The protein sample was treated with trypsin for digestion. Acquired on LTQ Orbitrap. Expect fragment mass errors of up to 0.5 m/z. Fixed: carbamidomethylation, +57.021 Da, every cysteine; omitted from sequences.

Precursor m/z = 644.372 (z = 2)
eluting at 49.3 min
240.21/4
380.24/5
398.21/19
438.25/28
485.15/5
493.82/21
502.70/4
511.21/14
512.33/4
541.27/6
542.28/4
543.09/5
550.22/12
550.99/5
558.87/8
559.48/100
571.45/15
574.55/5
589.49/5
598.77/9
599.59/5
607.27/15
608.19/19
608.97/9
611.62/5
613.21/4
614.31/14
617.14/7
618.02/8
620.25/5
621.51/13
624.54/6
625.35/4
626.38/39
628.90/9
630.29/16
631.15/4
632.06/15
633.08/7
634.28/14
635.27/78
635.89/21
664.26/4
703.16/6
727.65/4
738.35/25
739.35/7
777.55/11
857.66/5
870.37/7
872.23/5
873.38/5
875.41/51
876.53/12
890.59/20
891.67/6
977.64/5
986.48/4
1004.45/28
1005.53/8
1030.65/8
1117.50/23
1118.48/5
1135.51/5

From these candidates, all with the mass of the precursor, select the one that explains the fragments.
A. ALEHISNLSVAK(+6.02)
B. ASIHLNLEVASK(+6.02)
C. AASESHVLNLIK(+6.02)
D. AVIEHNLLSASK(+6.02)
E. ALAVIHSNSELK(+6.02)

Answer: D (AVIEHNLLSASK(+6.02)).

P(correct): 99%
Peak identities: 559.48 [y10(2+)]; 635.27 [p-H2O(2+)]; 875.41 [y8]; 438.25 [y8(2+)]; 1004.45 [y9]; 738.35 [y7]; 1117.50 [y10]; 493.82 [y9-H2O(2+)]; 398.21 [y4]; 607.27 [y6-NH3]; 511.21 [y5]; 876.53 [y8+i]; 550.22 [b5]; 1005.53 [y9+i]; 739.35 [y7+i]; 1135.51 [b11]; 512.33 [y5+i]; 502.70 [y9(2+)]; 664.26 [b6]; 986.48 [y9-H2O]; 240.21 [y2]